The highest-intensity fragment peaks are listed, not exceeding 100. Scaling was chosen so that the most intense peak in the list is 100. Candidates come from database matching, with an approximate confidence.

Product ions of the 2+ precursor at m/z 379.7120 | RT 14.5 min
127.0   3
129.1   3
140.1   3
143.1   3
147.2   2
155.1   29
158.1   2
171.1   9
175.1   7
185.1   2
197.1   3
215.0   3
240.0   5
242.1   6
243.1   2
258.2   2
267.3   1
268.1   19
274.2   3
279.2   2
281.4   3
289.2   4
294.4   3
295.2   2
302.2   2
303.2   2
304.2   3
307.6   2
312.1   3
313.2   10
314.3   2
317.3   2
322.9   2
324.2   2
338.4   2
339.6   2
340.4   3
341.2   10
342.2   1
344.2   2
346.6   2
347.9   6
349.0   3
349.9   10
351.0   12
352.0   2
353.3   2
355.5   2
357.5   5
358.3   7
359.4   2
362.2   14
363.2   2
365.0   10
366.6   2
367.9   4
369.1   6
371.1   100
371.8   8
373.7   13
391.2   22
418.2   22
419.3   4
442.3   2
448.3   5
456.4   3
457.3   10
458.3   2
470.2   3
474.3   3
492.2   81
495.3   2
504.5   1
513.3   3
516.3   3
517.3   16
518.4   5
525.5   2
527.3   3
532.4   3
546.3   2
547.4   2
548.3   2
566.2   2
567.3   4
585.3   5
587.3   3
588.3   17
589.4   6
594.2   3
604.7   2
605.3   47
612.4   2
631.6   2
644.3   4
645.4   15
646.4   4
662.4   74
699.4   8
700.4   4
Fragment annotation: precursor-H2O^2+ at 371.1; y3 at 418.2; y5 at 588.3; y4 at 517.3; y6 at 645.4; b4 at 341.2; a4 at 313.2; b2 at 171.1; y1 at 175.1; b3 at 242.1; y5 isotope at 589.4; y4 isotope at 518.4; y2 at 289.2; y6 isotope at 646.4; y3 isotope at 419.3; b6-NH3 at 567.3; b5 at 470.2; a2 at 143.1
Ranking:
1. LGAVQ[+0.9840]NR	90%
2. LGAVQN[+0.9840]R	5%
Too few site-determining ions to place the modification firmly.
Elemental formula: C31H55N11O11
Calculated monoisotopic mass: 757.4083 Da
Mass error: +1.6 ppm
Matched intensity: 32%
Backbone bonds with an ion: 6 of 6
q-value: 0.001
Precursor neutral mass: 757.409 Da
Residues the ladder does not order: none

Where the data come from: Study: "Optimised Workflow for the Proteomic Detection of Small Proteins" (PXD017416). The sample was obtained from Bacillus subtilis subsp. subtilis str. 168. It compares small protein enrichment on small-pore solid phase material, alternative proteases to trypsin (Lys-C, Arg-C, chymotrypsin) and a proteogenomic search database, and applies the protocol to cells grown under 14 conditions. Experimental condition: strain: 168 trp+; material: cells; extract: trypsin digest; method: LTQ Orbitrap Elite, CID. Peptides were generated by digestion with trypsin. These are CID spectra. MS2 resolution: low (0.5 m/z tolerance).